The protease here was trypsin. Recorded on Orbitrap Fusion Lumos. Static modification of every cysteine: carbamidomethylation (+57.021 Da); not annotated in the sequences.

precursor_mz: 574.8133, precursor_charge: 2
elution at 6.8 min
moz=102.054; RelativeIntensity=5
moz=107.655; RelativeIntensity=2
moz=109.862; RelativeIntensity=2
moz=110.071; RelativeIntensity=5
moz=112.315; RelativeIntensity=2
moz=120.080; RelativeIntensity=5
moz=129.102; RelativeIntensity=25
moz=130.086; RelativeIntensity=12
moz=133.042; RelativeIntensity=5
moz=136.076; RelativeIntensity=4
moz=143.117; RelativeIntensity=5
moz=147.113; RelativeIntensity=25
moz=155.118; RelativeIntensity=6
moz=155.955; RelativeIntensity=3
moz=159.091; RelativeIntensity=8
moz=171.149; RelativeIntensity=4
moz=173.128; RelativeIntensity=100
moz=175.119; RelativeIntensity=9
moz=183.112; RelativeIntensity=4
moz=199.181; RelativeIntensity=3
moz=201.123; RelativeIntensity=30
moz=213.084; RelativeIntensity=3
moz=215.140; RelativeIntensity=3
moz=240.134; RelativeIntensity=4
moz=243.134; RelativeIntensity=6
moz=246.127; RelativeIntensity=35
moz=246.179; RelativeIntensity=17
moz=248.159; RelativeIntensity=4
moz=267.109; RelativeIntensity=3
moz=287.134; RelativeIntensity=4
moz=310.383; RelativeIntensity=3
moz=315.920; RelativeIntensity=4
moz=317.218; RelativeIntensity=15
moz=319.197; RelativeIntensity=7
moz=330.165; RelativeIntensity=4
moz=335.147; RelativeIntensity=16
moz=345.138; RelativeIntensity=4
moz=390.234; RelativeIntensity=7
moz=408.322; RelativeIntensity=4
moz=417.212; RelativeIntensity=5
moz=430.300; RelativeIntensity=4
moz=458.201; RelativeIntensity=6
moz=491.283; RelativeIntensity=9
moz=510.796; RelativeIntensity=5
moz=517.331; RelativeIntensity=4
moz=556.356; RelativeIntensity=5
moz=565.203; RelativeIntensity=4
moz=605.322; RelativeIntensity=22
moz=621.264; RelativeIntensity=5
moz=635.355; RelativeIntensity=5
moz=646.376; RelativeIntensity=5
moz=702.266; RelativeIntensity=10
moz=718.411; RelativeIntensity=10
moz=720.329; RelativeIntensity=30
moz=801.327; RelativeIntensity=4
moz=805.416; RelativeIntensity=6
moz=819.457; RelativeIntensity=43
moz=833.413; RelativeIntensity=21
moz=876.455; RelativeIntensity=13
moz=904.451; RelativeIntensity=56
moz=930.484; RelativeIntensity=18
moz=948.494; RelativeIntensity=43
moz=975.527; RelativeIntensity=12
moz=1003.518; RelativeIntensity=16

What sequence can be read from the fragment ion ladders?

The precursor is at m/z 574.8133, its charge is 2+, and its neutral mass is 1147.612 Da.

Take water plus a proton (19.018) as the start and read the y series from the C-terminus:
y1 147.113: +128.095 = K
y2 248.159: +101.046 = T
y3 319.197: +71.038 = A
y4 390.234: +71.037 = A
y5 491.283: +101.049 = T
y6 605.322: +114.039 = N
y7 718.411: +113.089 = L/I
y8 819.457: +101.046 = T
y9 948.494: +129.037 = E
How far from the last y ion to MH+? 200.13 = a mass that would fit L/I + S, or T + V

The b-ion series, read from the N-terminus, with a start of 1.007 (one proton):
b2 201.123: +200.116 = a mass that would fit L/I + S, or T + V
b3 330.165: +129.042 = E

From these steps alone: [gap 200.116]ETLNTAATK. Mass does not tell L from I, so L stands for either.

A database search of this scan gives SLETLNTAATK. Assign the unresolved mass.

SL accounts for the 200.116 gap (calc. 200.116).
Peptide mass: 1147.608 Da (calculated).

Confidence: almost certain
Peak identities: y1 +K (147.113) | y2 +T (248.159) | y3 +A (319.197) | y4 +A (390.234) | y5 +T (491.283) | y6 +N (605.322) | y7 +L (718.411) | y8 +T (819.457) | y9 +E (948.494) | b2 +SL (201.123) | b3 +E (330.165) | y1-H2O (129.102) | y1-NH3 (130.086) | y9-H2O (930.484) | b2-H2O (183.112) | a2 (173.128) | internal TL (215.140) | internal LE (243.134) | internal NTA (287.134) | E immonium (102.054)